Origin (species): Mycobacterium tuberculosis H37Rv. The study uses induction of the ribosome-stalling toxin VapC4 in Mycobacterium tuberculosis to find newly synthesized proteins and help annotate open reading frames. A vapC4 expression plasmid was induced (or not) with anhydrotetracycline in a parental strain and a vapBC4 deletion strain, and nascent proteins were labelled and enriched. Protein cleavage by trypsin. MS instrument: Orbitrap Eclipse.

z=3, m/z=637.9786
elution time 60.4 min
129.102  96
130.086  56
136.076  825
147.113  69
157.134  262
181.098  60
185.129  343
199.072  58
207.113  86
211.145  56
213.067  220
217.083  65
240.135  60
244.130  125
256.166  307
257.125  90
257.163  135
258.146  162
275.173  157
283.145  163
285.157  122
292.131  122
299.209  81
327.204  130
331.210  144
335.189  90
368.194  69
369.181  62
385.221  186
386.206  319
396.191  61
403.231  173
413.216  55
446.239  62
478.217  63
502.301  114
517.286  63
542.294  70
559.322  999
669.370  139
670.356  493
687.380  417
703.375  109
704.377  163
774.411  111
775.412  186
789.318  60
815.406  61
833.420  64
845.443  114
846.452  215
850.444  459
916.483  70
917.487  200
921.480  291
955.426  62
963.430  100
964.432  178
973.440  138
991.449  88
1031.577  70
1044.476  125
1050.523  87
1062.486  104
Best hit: LAAAW[+3.9949]GGSGSEAYQGVQQK, probability 85%
PTMs: oxidation to kynurenine on W5; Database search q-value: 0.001; From protein: 6 kDa early secretory antigenic target (esxA, P9WNK7); Neutral mass: 1910.914 Da; Stretches of unproven order: L1-A2, W5-S10
Fragment annotation:
147.113,y1 +K
275.173,y2 +Q
403.231,y3 +Q
502.301,y4 +V
559.322,y5 +G
687.380,y6 +Q
850.444,y7 +Y
921.480,y8 +A
1050.523,y9 +E
185.129,b2 +LA
256.166,b3 +A
327.204,b4 +A
991.449,b11
1062.486,b12 +A
129.102,y1-H2O
130.086,y1-NH3
257.163,y2-H2O
258.146,y2-NH3
385.221,y3-H2O
386.206,y3-NH3
542.294,y5-NH3
670.356,y6-NH3
833.420,y7-NH3
973.440,b11-H2O
1044.476,b12-H2O
157.134,a2
299.209,a4
199.072,int SE-H2O
217.083,int SE
257.125,int QQ
285.157,int QGV
292.131,int YQ
413.216,int QGVQ
136.076,Imm-Y